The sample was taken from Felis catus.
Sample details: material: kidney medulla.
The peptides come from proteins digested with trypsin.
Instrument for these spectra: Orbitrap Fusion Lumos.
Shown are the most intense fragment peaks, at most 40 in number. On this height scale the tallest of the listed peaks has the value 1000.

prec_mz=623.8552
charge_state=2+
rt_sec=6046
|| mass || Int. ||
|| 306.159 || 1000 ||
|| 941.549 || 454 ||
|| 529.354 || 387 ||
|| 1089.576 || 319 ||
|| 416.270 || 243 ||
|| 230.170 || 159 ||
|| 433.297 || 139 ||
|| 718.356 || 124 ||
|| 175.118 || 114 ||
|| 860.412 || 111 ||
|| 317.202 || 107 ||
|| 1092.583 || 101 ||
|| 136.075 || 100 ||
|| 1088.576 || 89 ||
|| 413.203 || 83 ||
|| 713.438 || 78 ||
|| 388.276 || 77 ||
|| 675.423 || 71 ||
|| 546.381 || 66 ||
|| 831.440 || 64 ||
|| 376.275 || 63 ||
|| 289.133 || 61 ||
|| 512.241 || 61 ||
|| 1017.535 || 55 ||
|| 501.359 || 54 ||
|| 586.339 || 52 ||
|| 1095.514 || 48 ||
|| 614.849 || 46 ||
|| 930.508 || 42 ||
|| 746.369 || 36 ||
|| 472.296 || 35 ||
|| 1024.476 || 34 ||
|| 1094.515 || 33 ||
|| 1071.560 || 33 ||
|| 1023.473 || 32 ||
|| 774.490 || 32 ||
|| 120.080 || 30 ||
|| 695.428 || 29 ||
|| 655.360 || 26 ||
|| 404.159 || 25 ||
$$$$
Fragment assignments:
306.16	y2
941.55	b7
529.35	b3
416.27	b2
230.17	whole tag
718.36	y6
175.12	y1
317.20	b1
413.20	internal PSLD
713.44	b5
388.28	a2
831.44	y7
289.13	y2-NH3
501.36	a3
614.85	precursor-H2O++
930.51	y8
695.43	b5-H2O
404.16	y3-NH3
Call: [TMT6plex]-SVLPSLDMR, 99%
Modified residues: a TMT 6/10/11-plex tag on the N-terminus
Chemical formula: C51[13C]4H96N13[15N]O16S
Error: +0.4 ppm
Share of listed intensity explained: 67%
Backbone bonds with an ion: 6 of 8
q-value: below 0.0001
Order not fixed by the main ion series: P4-S5, L6-D7